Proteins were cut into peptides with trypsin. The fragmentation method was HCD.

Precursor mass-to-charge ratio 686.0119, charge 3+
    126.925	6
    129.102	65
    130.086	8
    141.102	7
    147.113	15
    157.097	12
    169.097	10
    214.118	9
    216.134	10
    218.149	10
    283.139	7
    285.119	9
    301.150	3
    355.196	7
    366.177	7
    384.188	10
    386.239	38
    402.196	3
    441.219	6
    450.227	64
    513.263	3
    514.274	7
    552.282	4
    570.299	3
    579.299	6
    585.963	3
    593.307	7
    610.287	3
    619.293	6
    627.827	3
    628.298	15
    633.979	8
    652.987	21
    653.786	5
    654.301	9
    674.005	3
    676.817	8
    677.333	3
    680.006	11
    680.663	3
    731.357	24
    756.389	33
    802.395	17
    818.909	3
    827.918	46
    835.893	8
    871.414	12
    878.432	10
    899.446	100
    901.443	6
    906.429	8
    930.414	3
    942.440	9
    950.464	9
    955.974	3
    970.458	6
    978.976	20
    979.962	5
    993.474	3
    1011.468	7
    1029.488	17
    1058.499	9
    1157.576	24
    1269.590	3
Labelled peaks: [(147.113, "y1"), (218.149, "y2"), (386.239, "y4"), (731.357, "y7"), (366.177, "y7(2+)"), (802.395, "y8"), (899.446, "y9"), (450.227, "y9(2+)"), (514.274, "y10(2+)"), (593.307, "y12(2+)"), (827.918, "y16(2+)"), (878.432, "y17(2+)"), (950.464, "y19(2+)"), (633.979, "y19(3+)"), (978.976, "y20(2+)"), (652.987, "y20(3+)"), (157.097, "b2"), (214.118, "b3"), (301.150, "b4"), (402.196, "b5"), (628.298, "b7"), (756.389, "b8"), (871.414, "b9"), (942.440, "b10"), (1029.488, "b11"), (1157.576, "b12"), (579.299, "b12(2+)"), (835.893, "b17(2+)"), (130.086, "y1-17"), (441.219, "y9-18(2+)"), (818.909, "y16-18(2+)"), (970.458, "y20-17(2+)"), (283.139, "b4-18"), (384.188, "b5-18"), (610.287, "b7-18"), (1011.468, "b11-18"), (129.102, "a2"), (680.006, "prec-18(3+)"), (141.102, "int. PA-28"), (169.097, "int. PA"), (216.134, "int. SK"), (355.196, "int. PEK")]
Sequence: VGGSTPEKDASKPASEEPAAK, almost certain, 99%
Modifications: none | Molecular formula: C86H142N24O34 | Calculated mass: 2055.0120 Da | Precursor error: +0.9 ppm | Explained intensity: 87% | Bond coverage: 16 of 20 | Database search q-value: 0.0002 | Neutral mass: 2055.014 Da